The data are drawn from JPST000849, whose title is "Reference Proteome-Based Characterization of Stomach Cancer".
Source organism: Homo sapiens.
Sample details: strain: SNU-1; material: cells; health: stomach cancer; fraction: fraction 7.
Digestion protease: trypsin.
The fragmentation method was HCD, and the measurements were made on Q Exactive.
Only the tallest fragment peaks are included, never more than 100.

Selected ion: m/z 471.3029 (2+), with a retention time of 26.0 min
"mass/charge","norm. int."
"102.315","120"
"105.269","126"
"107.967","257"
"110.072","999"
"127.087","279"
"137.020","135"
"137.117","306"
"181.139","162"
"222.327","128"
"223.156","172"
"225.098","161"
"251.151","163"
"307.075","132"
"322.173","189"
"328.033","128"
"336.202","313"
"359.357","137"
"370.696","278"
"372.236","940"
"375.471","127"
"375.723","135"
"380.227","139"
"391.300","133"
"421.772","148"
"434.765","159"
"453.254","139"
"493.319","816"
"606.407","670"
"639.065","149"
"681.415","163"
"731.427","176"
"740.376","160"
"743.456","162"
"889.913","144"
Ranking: {"VVHIIQAR[Label:13C(6)]": "99%"}
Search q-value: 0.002
Protein's organism: Homo sapiens
Stretches of unproven order: Q6-A7
Marked peaks: 110.072 -> imm(H), 181.139 -> y1, 223.156 -> HI-CO internal, 251.151 -> HI internal, 336.202 -> b3, 372.236 -> y6++, 380.227 -> y3, 421.772 -> y7++, 493.319 -> y4, 606.407 -> y5, 743.456 -> y6